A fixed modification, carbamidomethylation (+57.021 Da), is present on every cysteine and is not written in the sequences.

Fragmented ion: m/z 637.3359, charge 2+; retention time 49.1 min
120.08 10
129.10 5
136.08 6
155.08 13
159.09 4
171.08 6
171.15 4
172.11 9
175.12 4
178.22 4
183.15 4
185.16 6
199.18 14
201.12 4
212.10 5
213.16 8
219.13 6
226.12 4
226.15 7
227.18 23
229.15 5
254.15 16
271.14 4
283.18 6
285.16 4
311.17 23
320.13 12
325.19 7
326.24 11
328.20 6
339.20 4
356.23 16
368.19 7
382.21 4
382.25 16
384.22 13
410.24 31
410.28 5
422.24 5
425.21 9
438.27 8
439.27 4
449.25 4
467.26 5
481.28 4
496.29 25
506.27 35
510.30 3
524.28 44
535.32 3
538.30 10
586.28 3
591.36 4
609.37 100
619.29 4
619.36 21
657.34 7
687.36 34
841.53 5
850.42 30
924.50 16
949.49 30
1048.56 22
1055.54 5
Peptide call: VLVCGAGPIGMVT (70%)
What each peak is: a2 = 185.16; y2-18 = 201.12; b2 = 213.16; y2 = 219.13; b7 = 657.34; b10 = 924.50; b11 = 1055.54

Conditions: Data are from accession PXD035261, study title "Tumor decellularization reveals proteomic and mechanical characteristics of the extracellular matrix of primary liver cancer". Species: Homo sapiens. Enzyme used for proteolysis: trypsin. Instrument and fragmentation method: Orbitrap Fusion Lumos, HCD.